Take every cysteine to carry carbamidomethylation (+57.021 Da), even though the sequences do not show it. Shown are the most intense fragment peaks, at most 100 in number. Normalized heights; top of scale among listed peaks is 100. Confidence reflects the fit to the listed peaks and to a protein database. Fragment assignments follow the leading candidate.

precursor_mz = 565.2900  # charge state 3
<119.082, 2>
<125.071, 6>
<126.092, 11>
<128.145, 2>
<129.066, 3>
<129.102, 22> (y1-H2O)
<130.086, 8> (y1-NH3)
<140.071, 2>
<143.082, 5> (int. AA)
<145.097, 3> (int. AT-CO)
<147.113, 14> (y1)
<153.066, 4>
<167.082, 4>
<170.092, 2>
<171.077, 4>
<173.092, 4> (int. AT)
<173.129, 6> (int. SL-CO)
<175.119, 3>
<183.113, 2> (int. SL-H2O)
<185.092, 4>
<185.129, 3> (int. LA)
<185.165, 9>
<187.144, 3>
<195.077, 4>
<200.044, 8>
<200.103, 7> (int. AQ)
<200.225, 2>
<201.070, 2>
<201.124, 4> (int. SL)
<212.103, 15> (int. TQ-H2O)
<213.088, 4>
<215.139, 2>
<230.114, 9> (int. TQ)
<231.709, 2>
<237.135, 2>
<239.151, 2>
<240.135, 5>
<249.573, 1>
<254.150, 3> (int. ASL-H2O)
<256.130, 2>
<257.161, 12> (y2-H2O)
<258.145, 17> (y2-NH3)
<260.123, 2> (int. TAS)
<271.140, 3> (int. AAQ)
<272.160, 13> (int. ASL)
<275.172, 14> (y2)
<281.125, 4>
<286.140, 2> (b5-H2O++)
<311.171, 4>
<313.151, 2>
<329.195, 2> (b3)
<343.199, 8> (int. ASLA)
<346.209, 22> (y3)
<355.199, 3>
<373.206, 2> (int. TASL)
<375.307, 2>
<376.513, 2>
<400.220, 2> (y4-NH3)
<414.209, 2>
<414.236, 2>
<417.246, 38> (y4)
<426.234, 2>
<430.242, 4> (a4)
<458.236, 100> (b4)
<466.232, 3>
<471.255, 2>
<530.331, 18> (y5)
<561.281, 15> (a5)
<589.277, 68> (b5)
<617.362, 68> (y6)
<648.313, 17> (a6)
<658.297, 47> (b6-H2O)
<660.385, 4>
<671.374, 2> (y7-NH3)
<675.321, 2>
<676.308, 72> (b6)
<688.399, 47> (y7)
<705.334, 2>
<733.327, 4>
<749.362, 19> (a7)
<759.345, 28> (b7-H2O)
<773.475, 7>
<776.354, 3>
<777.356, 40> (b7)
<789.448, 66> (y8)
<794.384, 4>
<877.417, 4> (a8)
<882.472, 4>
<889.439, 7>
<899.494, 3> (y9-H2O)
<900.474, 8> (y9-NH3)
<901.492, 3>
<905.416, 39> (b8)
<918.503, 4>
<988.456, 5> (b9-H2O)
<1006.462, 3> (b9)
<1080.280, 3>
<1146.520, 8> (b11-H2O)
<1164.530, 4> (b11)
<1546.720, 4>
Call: RATEMSTQTASLAAQK 99%
Modified residues: none; Formula: C68H120N22O26S; Precursor mass error: +1.0 ppm; Share of listed intensity explained: 84%; Bonds covered: 13 of 15; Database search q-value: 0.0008; Measured neutral mass: 1692.848 Da; Termini: one end was not made by the enzyme; Order not fixed by the main ion series: R1-T3

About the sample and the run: In terms of species, the sample is from Schistosoma mansoni. The sample was digested using trypsin.